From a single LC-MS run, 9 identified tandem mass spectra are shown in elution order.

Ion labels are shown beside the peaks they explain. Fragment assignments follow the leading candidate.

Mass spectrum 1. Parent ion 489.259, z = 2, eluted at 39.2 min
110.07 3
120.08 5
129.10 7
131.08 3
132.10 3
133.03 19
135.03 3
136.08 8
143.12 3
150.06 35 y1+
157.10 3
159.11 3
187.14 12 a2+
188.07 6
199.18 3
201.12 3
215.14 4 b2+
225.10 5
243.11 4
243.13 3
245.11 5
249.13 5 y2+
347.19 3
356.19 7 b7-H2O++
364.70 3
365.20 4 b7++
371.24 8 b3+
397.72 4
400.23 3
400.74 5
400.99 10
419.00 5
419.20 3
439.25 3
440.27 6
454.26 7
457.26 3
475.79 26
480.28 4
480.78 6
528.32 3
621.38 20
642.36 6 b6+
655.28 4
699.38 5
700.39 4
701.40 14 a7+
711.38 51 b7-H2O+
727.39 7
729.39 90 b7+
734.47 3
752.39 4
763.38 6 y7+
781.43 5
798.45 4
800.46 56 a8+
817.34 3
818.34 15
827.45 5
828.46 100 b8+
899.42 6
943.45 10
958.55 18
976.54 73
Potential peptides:
1. TIRPSSSVM - 0.99
Calculated monoisotopic mass: 976.5012 Da
Bonds covered: 5 of 8
Protein: Tubulointerstitial nephritis antigen-like (TINAGL1, Q9GZM7)
Organism: Homo sapiens
Observed mass: 976.503 Da

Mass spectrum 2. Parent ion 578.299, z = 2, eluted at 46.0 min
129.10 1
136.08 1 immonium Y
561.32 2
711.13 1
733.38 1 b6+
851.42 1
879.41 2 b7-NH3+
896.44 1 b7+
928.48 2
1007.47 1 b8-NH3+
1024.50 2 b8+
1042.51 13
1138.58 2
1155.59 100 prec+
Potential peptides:
1. FGRSREYQL - 0.90
Calculated monoisotopic mass: 1154.5833 Da
Bonds covered: 3 of 8
Protein: Guanine nucleotide-binding protein G(i) subunit alpha-2 (GNAI2, P04899)
Organism: Homo sapiens
Observed mass: 1154.583 Da

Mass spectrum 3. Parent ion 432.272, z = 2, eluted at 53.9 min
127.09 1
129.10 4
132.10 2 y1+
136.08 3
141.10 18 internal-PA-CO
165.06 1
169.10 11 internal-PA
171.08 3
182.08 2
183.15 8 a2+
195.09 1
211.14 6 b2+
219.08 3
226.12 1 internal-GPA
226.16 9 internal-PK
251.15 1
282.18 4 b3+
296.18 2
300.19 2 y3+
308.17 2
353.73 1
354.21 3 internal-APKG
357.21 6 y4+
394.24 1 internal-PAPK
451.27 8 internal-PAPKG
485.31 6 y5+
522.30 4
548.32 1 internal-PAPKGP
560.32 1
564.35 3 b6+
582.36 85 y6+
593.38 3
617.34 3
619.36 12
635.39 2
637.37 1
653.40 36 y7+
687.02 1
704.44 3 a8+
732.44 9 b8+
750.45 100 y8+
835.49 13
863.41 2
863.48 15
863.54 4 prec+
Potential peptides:
1. LPAPKGPAL - 0.99
Calculated monoisotopic mass: 862.5276 Da
Bonds covered: 7 of 8
Protein: Proline-rich protein PRCC (PRCC, Q92733)
Organism: Homo sapiens
Observed mass: 862.529 Da

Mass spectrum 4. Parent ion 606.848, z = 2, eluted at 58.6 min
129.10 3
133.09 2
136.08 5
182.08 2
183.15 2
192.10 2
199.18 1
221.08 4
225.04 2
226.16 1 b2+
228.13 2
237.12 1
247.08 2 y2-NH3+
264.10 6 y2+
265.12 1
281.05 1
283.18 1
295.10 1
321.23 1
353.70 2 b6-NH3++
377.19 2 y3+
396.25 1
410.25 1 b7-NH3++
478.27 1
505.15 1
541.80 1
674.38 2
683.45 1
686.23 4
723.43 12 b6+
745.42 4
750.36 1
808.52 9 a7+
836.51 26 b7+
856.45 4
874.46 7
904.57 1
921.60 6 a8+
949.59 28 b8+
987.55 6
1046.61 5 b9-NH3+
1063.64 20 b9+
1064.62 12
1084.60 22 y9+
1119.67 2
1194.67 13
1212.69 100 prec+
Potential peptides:
1. KPRNVQILNM - 0.99
Calculated monoisotopic mass: 1211.6809 Da
Bonds covered: 6 of 9
Protein: Mitochondrial import inner membrane translocase subunit Tim23 (TIMM23, O14925)
Organism: Homo sapiens
Observed mass: 1211.681 Da

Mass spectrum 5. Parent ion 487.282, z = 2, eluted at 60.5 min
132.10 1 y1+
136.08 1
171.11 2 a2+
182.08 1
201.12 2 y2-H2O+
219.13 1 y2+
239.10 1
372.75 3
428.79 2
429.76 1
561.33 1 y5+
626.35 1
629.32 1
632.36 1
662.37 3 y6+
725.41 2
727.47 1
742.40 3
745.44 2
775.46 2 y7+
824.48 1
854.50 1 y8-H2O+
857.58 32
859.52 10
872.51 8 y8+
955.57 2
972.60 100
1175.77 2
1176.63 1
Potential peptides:
1. TPLTKDVSL - 0.90
Calculated monoisotopic mass: 972.5492 Da
Bonds covered: 6 of 8
Protein: AP-3 complex subunit beta-1 (AP3B1, O00203)
Organism: Homo sapiens
Observed mass: 972.549 Da

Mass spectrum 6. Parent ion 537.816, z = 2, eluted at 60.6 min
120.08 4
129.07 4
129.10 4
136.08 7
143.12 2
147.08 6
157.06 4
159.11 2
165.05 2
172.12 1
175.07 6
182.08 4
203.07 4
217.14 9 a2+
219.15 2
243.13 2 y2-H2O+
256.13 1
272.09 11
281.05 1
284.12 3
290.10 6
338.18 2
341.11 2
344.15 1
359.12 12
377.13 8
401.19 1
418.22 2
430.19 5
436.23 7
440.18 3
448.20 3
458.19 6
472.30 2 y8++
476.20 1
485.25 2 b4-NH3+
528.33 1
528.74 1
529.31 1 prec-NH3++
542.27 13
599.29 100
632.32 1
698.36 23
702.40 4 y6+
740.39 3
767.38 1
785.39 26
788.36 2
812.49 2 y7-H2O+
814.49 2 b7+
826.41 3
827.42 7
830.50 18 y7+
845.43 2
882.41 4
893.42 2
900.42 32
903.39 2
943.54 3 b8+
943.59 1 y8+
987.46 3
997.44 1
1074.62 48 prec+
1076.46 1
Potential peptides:
1. MLKEKLAEL - 0.90
Calculated monoisotopic mass: 1073.6155 Da
Bonds covered: 5 of 8
Protein: Hypoxia up-regulated protein 1 (HYOU1, Q9Y4L1)
Organism: Homo sapiens
Observed mass: 1073.617 Da
Further peaks fit a co-eluting peptide: SSDSVGGFRY [z=2] - 175.07 b2+; 182.08 y1+; 290.10 b3+; 338.18 y2+; 377.13 b4+; 476.20 b5+; 542.27 y4+; 599.29 y5+; 698.36 y6+; 785.39 y7+; 893.42 b9+; 900.42 y8+; 987.46 y9+

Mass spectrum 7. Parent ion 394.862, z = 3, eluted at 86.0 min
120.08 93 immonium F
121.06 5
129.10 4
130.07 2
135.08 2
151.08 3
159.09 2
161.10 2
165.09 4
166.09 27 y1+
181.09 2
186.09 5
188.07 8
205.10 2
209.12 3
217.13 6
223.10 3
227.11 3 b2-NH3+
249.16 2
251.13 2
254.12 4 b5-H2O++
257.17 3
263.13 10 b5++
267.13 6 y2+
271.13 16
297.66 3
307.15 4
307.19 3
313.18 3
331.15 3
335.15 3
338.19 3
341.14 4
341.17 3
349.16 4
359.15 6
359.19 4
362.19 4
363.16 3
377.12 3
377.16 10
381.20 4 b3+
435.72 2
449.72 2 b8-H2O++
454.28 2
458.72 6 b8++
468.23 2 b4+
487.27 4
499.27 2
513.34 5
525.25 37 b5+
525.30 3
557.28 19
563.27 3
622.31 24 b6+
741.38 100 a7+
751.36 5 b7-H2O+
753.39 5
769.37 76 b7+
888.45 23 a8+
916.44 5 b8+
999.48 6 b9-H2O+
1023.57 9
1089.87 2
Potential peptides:
1. SRHSGPFFTF - 0.99
Calculated monoisotopic mass: 1181.5618 Da
Bonds covered: 7 of 9
Protein: DnaJ homolog subfamily B member 2 (DNAJB2, P25686)
Organism: Homo sapiens
Observed mass: 1181.564 Da

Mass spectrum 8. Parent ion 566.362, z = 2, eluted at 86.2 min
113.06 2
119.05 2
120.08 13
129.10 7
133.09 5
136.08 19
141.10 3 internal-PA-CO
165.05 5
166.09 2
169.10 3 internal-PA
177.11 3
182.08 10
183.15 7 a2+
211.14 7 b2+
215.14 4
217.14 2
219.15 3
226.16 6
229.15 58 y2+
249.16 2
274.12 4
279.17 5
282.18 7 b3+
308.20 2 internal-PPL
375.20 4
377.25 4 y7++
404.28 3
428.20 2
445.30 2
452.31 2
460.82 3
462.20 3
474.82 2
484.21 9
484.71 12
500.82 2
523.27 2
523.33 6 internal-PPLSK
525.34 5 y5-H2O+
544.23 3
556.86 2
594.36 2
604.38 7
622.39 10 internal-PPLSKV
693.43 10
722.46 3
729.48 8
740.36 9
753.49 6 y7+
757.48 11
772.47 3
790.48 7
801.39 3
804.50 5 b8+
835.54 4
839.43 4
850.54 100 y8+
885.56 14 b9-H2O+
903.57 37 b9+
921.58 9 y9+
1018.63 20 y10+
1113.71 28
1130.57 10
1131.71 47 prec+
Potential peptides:
1. IPAPPLSKVPL - 0.99
Calculated monoisotopic mass: 1130.7063 Da
Bonds covered: 6 of 10
Protein: Neutrophil gelatinase-associated lipocalin (LCN2, P80188)
Organism: Homo sapiens
Observed mass: 1130.709 Da

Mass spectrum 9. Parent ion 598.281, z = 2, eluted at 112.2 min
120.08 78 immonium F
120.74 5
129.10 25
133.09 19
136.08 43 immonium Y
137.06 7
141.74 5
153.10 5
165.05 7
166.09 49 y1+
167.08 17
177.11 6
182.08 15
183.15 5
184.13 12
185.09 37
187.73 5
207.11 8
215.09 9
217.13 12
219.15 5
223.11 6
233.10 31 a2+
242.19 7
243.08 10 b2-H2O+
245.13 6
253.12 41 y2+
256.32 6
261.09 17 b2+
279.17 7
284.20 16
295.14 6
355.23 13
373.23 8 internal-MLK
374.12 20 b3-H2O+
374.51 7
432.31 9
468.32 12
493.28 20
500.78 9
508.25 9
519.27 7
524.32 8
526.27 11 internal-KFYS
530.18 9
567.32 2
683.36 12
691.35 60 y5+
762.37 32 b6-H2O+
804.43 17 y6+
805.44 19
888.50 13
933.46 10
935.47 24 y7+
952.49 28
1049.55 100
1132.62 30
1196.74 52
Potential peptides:
1. EMMLKFYSF - 0.99
Calculated monoisotopic mass: 1194.5453 Da
Bonds covered: 5 of 8
Protein: Acyl-CoA-binding domain-containing protein 5 (ACBD5, Q5T8D3)
Organism: Homo sapiens
Observed mass: 1194.547 Da

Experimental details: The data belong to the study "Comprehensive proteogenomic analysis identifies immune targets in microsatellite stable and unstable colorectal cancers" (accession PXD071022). The sample was obtained from Homo sapiens. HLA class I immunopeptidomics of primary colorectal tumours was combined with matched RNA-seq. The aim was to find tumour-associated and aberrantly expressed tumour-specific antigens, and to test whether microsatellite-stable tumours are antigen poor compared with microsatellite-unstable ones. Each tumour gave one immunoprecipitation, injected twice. The sample: material: primary tumor tissue (colon); clinical group: colorectal adenocarcinoma; extract: HLA class I peptides (W6/32 immunoprecipitation). Enzyme field: none; sample not digested. Spectrometer: Orbitrap Ascend.